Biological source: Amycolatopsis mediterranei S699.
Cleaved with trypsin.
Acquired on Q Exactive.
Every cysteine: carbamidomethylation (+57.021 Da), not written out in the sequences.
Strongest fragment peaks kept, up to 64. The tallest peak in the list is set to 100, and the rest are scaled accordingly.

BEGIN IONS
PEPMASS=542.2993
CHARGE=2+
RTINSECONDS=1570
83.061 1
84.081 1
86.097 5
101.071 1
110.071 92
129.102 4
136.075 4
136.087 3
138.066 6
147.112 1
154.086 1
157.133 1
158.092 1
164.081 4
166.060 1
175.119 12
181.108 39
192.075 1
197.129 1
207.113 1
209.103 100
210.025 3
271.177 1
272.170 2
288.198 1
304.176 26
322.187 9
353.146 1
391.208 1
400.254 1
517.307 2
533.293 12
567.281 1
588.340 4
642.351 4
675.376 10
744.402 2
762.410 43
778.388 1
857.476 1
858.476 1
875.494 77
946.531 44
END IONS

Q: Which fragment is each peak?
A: 86.097: immonium L/I | 101.071: immonium Q | 110.071: immonium H | 158.092: y(1)-NH3+ | 175.119: y(1)+ | 181.108: a(2)+ | 209.103: b(2)+ | 271.177: y(2)-NH3+ | 288.198: y(2)+ | 304.176: b(3)-H2O+ | 322.187: b(3)+ | 391.208: b(4)-H2O+ | 517.307: y(4)+ | 533.293: precursor-H2O++ | 567.281: b(6)+ | 588.340: y(5)+ | 675.376: y(6)+ | 744.402: y(7)-H2O+ | 762.410: y(7)+ | 778.388: b(8)-H2O+ | 857.476: y(8)-H2O+ | 858.476: y(8)-NH3+ | 875.494: y(8)+ | 946.531: y(9)+

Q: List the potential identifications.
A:
- HALSSATQIR [99%]

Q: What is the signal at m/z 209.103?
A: At m/z 209.103 the ion is b(2)+, which denotes the first 2 residues (HA), charge 1+.

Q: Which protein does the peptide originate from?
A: DNA repair ATPase (RAM_12125, A0A9R0NUP5), residues 101 to 110.

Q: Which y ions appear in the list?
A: y1, y2, y4, y5, y6, y7, y8 and y9.

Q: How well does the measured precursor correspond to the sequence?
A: Against the calculated m/z of 542.2989, the error is +0.7 ppm.